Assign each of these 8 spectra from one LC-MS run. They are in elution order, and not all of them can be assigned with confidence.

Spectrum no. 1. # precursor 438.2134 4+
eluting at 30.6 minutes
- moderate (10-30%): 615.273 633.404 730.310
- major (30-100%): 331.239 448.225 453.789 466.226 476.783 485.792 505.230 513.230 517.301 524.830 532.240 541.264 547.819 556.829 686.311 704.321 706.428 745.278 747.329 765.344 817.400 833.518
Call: EKYETNPALYGELAK with an aluminium ion in place of three protons (+23.958 Da) (unlocalised) - 40%; else something unlisted - 60%
Neutral mass: 1748.824 Da
Identified fragments:
331.24: y3
466.23: y4-18
532.24: b4-18
541.26: y5
686.31: y6-18
704.32: y6
747.33: b6-18
765.34: b6
817.40: y7

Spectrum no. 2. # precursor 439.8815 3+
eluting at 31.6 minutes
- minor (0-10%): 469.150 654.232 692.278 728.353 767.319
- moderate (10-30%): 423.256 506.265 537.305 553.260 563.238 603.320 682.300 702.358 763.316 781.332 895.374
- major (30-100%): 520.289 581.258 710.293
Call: AGISVEEANIYK plus an aluminium ion in place of three protons (+23.958 Da), site not determined - 40%; else something unlisted - 60%
Neutral mass: 1316.623 Da
Identified fragments:
423.26: y3
469.15: internal-SVE[Cation:Al]E
537.31: y4
553.26: a6
563.24: b6-18
581.26: b6
682.30: a7
692.28: b7-18
710.29: b7
763.32: b8-18
781.33: b8
895.37: b9

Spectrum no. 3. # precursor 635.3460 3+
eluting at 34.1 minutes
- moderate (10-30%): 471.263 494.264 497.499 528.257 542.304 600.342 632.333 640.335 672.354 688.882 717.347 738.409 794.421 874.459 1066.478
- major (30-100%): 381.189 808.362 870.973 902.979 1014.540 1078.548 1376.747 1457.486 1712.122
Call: VGSGQVIK[Carbamidomethyl]GLDEGILSM[Oxidation]K - 40%; else something unlisted - 60%
Neutral mass: 1903.016 Da
Identified fragments:
494.26: y4
632.33: y11^2+
640.34: b13-18^2+
688.88: y12^2+
738.41: y13^2+
870.97: y17-64^2+
874.46: y16^2+
902.98: y17^2+
1014.54: y10-64
1078.55: y10
1376.75: y12

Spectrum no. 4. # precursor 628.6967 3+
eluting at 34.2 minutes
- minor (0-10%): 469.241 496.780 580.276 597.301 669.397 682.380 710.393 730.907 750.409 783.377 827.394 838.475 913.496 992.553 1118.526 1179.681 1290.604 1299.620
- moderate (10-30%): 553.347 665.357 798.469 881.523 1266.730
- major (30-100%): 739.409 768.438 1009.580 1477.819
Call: PIPVPNSGIQISQLGHVK - 90%
Formula: C85H142N24O24 | Theoretical neutral mass: 1883.0629 Da | Intensity explained: 74% | Neutral mass: 1883.068 Da
Identified fragments:
469.24: internal-PNSGI
496.78: y9-17^2+
553.35: y5
597.30: internal-PNSGIQ
682.38: y13-17^2+
739.41: y14^2+
768.44: y7
881.52: y8
992.55: y9-17
1009.58: y9
1179.68: y11
1266.73: y12
1477.82: y14

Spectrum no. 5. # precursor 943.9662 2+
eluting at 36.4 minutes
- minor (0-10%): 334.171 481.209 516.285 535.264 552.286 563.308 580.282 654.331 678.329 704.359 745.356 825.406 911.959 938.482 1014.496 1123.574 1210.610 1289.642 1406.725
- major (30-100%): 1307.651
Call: YVAM[Oxidation]VPSGQIFDSSLEK - 99%
Formula: C84H131N19O28S | Theoretical neutral mass: 1885.9132 Da | Intensity explained: 95% | Neutral mass: 1885.918 Da | Peptide ends: one end was not made by the enzyme
Identified fragments:
334.17: b3
481.21: b4
516.29: b5-64
552.29: a5
563.31: y5
580.28: b5
654.33: y12^2+
678.33: y6
825.41: y7
938.48: y8
1123.57: y10
1210.61: y11
1289.64: y12-18
1307.65: y12
1406.73: y13

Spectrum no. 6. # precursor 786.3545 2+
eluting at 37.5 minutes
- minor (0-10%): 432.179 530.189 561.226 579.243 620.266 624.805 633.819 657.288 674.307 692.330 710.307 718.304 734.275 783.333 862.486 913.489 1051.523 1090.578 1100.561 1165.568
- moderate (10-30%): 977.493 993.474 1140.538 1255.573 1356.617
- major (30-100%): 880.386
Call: TNTDFLPYN[Ammonia-loss]GDGFK - 70%; else something unlisted - 30%
Neutral mass: 1570.694 Da
Identified fragments:
432.18: b4
530.19: internal-PYN[Ammonia-loss]GD
561.23: b5-18
579.24: b5
620.27: y6
674.31: b6-18
692.33: b6
783.33: y7
880.39: y8
993.47: y9
1140.54: y10
1255.57: y11
1356.62: y12

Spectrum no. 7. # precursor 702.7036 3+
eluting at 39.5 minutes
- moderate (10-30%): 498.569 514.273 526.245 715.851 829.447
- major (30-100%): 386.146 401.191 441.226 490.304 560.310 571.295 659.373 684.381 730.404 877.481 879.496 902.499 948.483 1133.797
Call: P[Oxidation]GMVLGLGTGSTAAFAVDQIGK - 65%; else PGM[Oxidation]VLGLGTGSTAAFAVDQIGK - 25%
The peaks do not settle the modification site.
Neutral mass: 2105.089 Da
Identified fragments (top candidate):
401.19: b4
514.27: b5
560.31: y5
571.30: b6
659.37: y6
684.38: b7
730.40: y7
877.48: y8

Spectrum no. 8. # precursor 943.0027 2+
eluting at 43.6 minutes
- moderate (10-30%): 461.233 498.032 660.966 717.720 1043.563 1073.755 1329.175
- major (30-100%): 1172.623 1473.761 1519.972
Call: NLALSDVELQDLIAGADK - 60%; else something unlisted - 40%
Neutral mass: 1883.991 Da
Identified fragments:
461.23: y5
1043.56: y10
1172.62: y11
1473.76: y14

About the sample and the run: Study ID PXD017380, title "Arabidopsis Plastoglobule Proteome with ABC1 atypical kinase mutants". Organism: Arabidopsis thaliana. Recorded for this sample: strain: Col-0; time: 2.5 weeks growth; medium: soil, 16 hour photoperiod. The digesting enzyme was trypsin. The experiment used Q Exactive as its mass spectrometer.